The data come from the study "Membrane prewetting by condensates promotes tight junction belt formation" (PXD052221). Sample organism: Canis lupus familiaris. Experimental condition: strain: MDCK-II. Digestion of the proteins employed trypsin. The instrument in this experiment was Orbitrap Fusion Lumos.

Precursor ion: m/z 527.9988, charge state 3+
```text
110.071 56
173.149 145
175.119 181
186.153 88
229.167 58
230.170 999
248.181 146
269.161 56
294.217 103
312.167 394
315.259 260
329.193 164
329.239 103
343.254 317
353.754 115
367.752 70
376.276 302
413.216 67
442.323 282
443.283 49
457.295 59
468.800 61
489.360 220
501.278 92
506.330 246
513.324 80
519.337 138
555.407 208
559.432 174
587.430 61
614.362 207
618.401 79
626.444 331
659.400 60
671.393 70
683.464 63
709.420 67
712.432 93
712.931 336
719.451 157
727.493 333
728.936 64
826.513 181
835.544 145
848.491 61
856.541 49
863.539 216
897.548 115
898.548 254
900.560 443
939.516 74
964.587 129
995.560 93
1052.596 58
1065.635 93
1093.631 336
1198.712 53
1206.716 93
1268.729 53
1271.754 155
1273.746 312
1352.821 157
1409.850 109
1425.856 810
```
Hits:
1. (+229.16)-K(+229.16)FETELK(+229.16): very strong, 99%
Modifications: a TMT 6/10/11-plex tag on the N-terminus, a TMT 6/10/11-plex tag on K1 and a TMT 6/10/11-plex tag on K7; Elemental formula: C65[13C]12H127N12[15N]3O19; Monoisotopic mass: 1580.9746 Da; Precursor error: -0.0 ppm; Intensity explained: 30%; Cleavages seen: 6 of 6; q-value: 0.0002; Precursor neutral mass: 1580.975 Da
Marked peaks: {"230.170": "intact tag", "1093.631": "b5", "376.276": "y1", "489.360": "y2", "863.539": "b3", "559.432": "a1", "719.451": "y4", "835.544": "a3", "964.587": "b4", "294.217": "b1(2+)", "1206.716": "b6", "1065.635": "a5", "995.560": "y6", "618.401": "y3", "367.752": "b2(2+)", "587.430": "b1", "848.491": "y5"}